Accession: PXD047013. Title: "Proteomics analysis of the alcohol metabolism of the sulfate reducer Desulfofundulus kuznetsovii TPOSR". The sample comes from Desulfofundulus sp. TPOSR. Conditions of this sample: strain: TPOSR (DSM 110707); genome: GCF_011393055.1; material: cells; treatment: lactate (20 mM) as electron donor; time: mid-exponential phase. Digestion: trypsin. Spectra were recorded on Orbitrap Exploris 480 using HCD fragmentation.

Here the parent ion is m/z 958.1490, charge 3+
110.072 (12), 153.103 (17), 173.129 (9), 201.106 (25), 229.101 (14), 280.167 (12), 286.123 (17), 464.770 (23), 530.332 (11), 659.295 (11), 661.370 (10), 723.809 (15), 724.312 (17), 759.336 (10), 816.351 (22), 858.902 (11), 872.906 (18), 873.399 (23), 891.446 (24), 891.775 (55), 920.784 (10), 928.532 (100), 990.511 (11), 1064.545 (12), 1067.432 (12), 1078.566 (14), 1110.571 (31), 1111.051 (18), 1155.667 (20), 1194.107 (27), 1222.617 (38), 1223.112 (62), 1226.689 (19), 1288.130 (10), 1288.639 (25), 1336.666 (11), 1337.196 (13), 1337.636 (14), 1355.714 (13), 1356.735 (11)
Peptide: LAPM[+15.9949]GPFFM[+15.9949]QDLHEAGGIPAVMAQLAK
Match confidence: 90%
Other contenders: none found
Modifications: oxidation on M4 and oxidation on M9
Explained intensity: 42%
Bond coverage: 8 of 26
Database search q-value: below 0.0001
From protein: Dihydroxy-acid dehydratase (ilvD, A0A6N7INU7)
Stretches of unproven order: L1-M4, P6-H13, G16-I18, P19-V21, A23-K27
What each peak is:
530.332 → y5
661.370 → y6
928.532 → y9
464.770 → y9++
1155.667 → y12
1226.689 → y13
1355.714 → y14
1194.107 → y22++
1222.617 → y23++
759.336 → b13++
110.072 → imm(H)
1223.112 → y23++ isotope